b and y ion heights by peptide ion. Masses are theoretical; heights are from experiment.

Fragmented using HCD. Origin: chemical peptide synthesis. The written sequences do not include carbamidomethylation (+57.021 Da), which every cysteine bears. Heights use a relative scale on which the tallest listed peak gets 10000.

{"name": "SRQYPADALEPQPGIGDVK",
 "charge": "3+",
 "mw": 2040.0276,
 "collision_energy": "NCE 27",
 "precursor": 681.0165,
 "moz": [147.113, 244.140, 246.181, 316.661, 343.198, 372.199, 409.693, 418.230, 445.212, 455.753, 501.754, 520.275, 535.262, 566.275, 588.335, 614.801, 632.315, 685.388, 703.352, 813.446, 818.379, 889.416, 898.434, 910.499, 1002.500, 1039.542, 1131.543, 1152.626, 1356.654],
 "rel": [464, 195, 690, 181, 440, 187, 912, 668, 4060, 4641, 1138, 179, 1262, 853, 231, 232, 281, 8506, 373, 220, 1981, 5186, 327, 10000, 2500, 953, 5942, 234, 438],
 "assignment": ["y1", "b2", "y2", "b5(2+)", "y7(2+)", "b3", "b7(2+)", "y4", "b8(2+)", "y9(2+)", "b9(2+)", "y10(2+)", "b4", "b10(2+)", "y6", "b11(2+)", "b5", "y7", "b6", "y8", "b7", "b8", "b17(2+)", "y9", "b9", "y10", "b10", "y11", "b12"]}

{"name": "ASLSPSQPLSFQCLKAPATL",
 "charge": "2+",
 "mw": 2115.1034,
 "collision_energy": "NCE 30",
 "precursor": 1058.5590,
 "moz": [132.102, 159.076, 233.150, 272.160, 304.187, 359.193, 401.239, 456.245, 472.277, 543.277, 600.372, 671.336, 713.456, 723.395, 768.389, 873.486, 879.466, 881.473, 922.982, 968.505, 1001.545, 1148.613, 1235.645, 1243.632, 1348.729, 1403.662, 1445.782, 1573.841, 1660.873, 1715.879, 1757.925, 1844.958],
 "rel": [119, 1567, 4236, 1487, 599, 5376, 10000, 779, 3718, 682, 4092, 2203, 1245, 1296, 359, 1672, 1664, 433, 144, 197, 894, 1180, 1461, 331, 360, 149, 5693, 153, 334, 421, 1127, 158],
 "assignment": ["y1", "b2", "y2", "b3", "y3", "b4", "y4", "b5", "y5", "b6", "y6", "b7", "y7", "y13(2+)", "b8", "y8", "y16(2+)", "b9", "y17(2+)", "b10", "y9", "y10", "y11", "b12", "y12", "b13", "y13", "y14", "y15", "b16", "y16", "y17"]}

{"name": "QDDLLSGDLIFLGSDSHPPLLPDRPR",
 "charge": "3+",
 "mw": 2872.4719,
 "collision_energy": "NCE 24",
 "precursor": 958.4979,
 "moz": [175.119, 244.093, 272.172, 320.680, 359.120, 377.222, 428.273, 472.204, 482.290, 530.817, 585.288, 599.346, 640.353, 642.862, 672.320, 772.402, 828.944, 844.368, 902.479, 957.452, 1015.563, 1060.626, 1070.536, 1073.076, 1101.587, 1145.103, 1201.645, 1258.187, 1284.717, 1301.661, 1315.700, 1330.689, 1373.214],
 "rel": [329, 2074, 296, 491, 3921, 248, 1337, 4106, 769, 2903, 1830, 257, 349, 1461, 564, 2008, 1082, 433, 2935, 273, 1614, 420, 256, 693, 3333, 10000, 4128, 718, 266, 186, 964, 290, 215],
 "assignment": ["y1", "b2", "y2", "y5(2+)", "b3", "y6(2+)", "y3", "b4", "y8(2+)", "y9(2+)", "b5", "y10(2+)", "y5", "y11(2+)", "b6", "y14(2+)", "y15(2+)", "b8", "y16(2+)", "b9", "y18(2+)", "y9", "b10", "y19(2+)", "y20(2+)", "y21(2+)", "y22(2+)", "y23(2+)", "y11", "b24(2+)", "y24(2+)", "b12", "y25(2+)"]}

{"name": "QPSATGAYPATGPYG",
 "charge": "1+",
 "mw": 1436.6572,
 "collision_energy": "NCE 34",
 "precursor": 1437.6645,
 "moz": [336.155, 393.177, 485.235, 494.225, 613.294, 662.314, 776.357, 825.378],
 "rel": [6108, 4614, 2286, 2051, 1339, 10000, 1392, 2966],
 "assignment": ["y3", "y4", "b5", "y5", "b7", "y7", "b8", "y8"]}

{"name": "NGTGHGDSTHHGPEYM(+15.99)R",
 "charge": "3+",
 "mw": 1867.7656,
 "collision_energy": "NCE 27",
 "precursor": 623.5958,
 "moz": [172.072, 453.200, 551.226, 579.737, 615.770, 701.794, 711.313, 768.334, 798.834, 849.358, 877.869, 905.393, 964.387],
 "rel": [1157, 10000, 5889, 3748, 2452, 5850, 4214, 7300, 4697, 2106, 2045, 1615, 5137],
 "assignment": ["b2", "y7(2+)", "b11(2+)", "b12(2+)", "y10(2+)", "y12(2+)", "y5", "y6", "y14(2+)", "y15(2+)", "y16(2+)", "y7", "b10"]}

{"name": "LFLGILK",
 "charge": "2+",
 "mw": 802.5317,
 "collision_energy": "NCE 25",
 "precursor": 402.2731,
 "moz": [147.113, 261.160, 430.302, 543.386, 690.455],
 "rel": [2932, 4922, 3091, 10000, 4753],
 "assignment": ["y1", "b2", "y4", "y5", "y6"]}

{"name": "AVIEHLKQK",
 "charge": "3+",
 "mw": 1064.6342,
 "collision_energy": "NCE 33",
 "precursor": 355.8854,
 "moz": [147.113, 171.113, 275.171, 327.208, 391.730, 403.266, 448.272, 516.350, 653.409, 782.452],
 "rel": [10000, 1519, 4165, 5996, 1514, 4910, 2554, 4409, 3750, 3411],
 "assignment": ["y1", "b2", "y2", "y5(2+)", "y6(2+)", "y3", "y7(2+)", "y4", "y5", "y6"]}

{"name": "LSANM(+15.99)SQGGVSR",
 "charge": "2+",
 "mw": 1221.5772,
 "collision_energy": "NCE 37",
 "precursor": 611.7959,
 "moz": [175.119, 201.123, 262.151, 418.241, 475.262, 603.321, 690.353, 837.388],
 "rel": [2917, 2893, 2625, 1638, 8574, 3745, 10000, 2585],
 "assignment": ["y1", "b2", "y2", "y4", "y5", "y6", "y7", "y8"]}